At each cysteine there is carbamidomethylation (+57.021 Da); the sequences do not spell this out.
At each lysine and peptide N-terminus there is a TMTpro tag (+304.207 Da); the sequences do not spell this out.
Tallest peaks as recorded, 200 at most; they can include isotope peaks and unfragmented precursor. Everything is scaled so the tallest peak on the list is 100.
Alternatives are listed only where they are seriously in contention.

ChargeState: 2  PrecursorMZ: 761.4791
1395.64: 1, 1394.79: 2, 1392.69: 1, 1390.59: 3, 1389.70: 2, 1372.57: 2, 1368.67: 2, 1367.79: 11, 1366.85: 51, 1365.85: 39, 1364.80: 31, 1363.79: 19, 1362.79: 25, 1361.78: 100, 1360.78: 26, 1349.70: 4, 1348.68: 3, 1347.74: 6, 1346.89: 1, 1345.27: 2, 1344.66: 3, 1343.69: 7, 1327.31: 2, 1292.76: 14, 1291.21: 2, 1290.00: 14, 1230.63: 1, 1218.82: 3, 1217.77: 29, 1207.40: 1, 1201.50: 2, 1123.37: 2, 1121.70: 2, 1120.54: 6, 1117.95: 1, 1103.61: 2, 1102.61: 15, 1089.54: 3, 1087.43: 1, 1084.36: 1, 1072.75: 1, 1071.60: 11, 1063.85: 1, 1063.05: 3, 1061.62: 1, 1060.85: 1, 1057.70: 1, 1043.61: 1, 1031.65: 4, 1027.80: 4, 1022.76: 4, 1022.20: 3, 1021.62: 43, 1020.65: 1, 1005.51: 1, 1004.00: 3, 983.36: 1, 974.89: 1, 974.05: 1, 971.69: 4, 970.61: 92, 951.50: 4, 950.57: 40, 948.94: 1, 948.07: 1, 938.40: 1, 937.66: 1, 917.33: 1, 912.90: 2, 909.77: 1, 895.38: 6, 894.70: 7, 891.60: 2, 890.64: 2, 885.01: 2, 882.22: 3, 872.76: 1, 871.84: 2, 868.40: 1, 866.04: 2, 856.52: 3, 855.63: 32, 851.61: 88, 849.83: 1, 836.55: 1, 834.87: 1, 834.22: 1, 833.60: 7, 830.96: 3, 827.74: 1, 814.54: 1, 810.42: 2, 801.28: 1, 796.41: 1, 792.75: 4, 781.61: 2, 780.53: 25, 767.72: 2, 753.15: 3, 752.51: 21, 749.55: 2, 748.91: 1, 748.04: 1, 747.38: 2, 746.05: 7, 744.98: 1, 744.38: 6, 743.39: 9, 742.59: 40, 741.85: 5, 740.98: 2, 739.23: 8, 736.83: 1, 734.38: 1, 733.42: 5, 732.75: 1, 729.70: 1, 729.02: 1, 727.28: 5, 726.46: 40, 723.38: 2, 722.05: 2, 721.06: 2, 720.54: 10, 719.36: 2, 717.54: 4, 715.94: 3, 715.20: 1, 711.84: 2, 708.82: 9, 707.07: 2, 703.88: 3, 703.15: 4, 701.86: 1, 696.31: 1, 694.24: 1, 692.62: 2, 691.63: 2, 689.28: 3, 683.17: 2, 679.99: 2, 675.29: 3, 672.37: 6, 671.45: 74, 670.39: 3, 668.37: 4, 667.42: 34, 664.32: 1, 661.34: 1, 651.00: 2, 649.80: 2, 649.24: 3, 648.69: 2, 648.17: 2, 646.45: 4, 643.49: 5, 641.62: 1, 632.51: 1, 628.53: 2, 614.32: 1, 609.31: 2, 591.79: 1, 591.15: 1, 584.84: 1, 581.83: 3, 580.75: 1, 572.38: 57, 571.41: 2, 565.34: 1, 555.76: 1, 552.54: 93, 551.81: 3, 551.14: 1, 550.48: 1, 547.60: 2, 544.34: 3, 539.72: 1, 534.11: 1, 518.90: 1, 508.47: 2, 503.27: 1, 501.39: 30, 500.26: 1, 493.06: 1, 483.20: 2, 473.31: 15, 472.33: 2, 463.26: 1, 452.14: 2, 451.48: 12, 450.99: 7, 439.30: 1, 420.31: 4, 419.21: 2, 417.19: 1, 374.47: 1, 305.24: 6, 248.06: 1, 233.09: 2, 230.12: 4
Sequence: PVAVALDTK
Probability correct: 0.90
PTMs: only the fixed ones; Monoisotopic mass: 1520.9423 Da; Precursor error: +0.9 ppm; Cleavages seen: 7 of 8; Precursor neutral mass: 1520.944 Da; Residues the ladder does not order: P1-V2
Fragment assignments: {"451.48": "y1", "473.31": "a2", "501.39": "b2", "544.34": "a3", "552.54": "y2", "572.38": "b3", "643.49": "a4", "667.42": "y3", "668.37": "y3 isotope", "671.45": "b4", "672.37": "b4 isotope", "742.59": "b5", "752.51": "prec-H2O++", "780.53": "y4", "781.61": "y4 isotope", "833.60": "y5-H2O", "851.61": "y5", "855.63": "b6", "856.52": "b6 isotope", "950.57": "y6", "951.50": "y6 isotope", "970.61": "b7", "971.69": "b7 isotope", "1021.62": "y7", "1071.60": "b8", "1072.75": "b8 isotope", "1102.61": "y8-H2O", "1103.61": "y8-H2O isotope"}

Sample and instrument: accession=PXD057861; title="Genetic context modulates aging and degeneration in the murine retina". Organism(s): Mus musculus. Proteomics part of a multi-omics study of retinal aging across nine genetically diverse mouse strains (C57BL/6J, 129S1/SvImJ, NZO/HlLtJ, WSB/EiJ, CAST/EiJ, PWK/PhJ, NOD/ShiLtJ, A/J, BALB/cJ) at 4, 12 and 18+ months in both sexes. Retinal samples were randomized into TMTpro 16-plex multiplexes with a pooled carrier channel, so each run mixes strains and ages. The sample: material: retina; mixed conditions: nine mouse strains at 4, 12 and 18 months, both sexes, plus pooled carrier channel. Enzyme used for proteolysis: trypsin. MS instrument: Orbitrap Eclipse | fragmentation: CID. Fragments were measured at unit resolution, so match them within 0.5 m/z.